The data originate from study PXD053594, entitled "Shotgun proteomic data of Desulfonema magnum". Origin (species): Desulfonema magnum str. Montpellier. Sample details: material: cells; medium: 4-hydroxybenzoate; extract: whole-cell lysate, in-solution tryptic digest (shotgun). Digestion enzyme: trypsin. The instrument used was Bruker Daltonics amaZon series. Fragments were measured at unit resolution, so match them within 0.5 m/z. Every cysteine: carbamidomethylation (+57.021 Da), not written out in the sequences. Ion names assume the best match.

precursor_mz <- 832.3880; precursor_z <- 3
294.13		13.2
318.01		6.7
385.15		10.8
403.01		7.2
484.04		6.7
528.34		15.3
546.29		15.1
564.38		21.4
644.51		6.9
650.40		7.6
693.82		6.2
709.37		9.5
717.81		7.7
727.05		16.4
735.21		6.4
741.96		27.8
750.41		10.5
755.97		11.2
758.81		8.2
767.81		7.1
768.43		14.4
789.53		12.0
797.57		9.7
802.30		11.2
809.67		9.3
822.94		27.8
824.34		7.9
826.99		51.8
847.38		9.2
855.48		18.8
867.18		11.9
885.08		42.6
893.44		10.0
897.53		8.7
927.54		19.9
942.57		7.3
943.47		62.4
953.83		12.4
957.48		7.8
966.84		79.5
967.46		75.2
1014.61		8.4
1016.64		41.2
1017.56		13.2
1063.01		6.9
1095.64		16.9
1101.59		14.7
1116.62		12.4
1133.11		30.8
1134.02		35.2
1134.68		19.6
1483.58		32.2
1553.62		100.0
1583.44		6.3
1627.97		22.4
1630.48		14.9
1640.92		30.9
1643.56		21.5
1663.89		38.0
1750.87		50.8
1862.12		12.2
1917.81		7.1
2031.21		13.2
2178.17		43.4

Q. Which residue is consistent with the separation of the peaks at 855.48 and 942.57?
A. The spacing of 87.09 matches serine (S), whose residue mass is 87.03.

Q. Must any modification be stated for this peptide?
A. No.

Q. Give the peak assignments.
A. 966.84 y18++, 943.47 y9, 1750.87 b16, 2178.17 y20, 885.08 y17++, 1640.92 y16, 1133.11 y21++, 741.96 y14++, 564.38 b5, 855.48 b7, 727.05 y20+++, 546.29 b5-H2O, 1101.59 b21++, 2031.21 y19, 294.13 y2, 867.18 b16-H2O++, 755.97 y21+++, 709.37 b6-H2O, 957.48 y18-H2O++, 942.57 b8, 767.81 b14-H2O++, 318.01 b3, 693.82 y13++

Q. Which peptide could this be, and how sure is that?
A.
1. TESFVYQSAPEISIPTAHAGDFK [99%]

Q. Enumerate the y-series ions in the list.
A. y2, y9, y13, y14, y16, y17, y18, y19, y20 and y21.